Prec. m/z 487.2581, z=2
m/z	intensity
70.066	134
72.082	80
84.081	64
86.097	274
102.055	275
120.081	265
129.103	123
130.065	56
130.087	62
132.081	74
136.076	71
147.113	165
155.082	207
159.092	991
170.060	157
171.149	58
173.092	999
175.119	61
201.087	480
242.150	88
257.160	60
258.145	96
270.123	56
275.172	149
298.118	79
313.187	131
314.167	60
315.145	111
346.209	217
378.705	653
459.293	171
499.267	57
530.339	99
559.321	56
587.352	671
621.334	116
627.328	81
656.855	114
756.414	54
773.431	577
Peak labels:
y1	147.113
y2	275.172
y3	346.209
y4	459.293
y6	587.352
y7	773.431
b2	201.087
y1-H2O	129.103
y1-NH3	130.087
y2-H2O	257.160
y2-NH3	258.145
y7-NH3²⁺	378.705
a2	173.092
GAL internal	242.150
LAQ internal	313.187
WGA internal	315.145
imm(K-NH3)	84.081
imm(L/I)	86.097
imm(E)	102.055
imm(W)	159.092
Candidates, best first: {"AEWGALAQK": 0.99}
Mods: none | Chemical formula: C44H68N12O13 | Error: -1.3 ppm | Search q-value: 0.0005 | Order taken from the database: A1-E2, G4-A5

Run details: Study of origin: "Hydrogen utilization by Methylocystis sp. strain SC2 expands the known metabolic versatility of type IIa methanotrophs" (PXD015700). Organism: Methylocystis hydrogenophila. The sample: strain: SC2; material: cells. Enzyme: trypsin. Instrument = Q Exactive.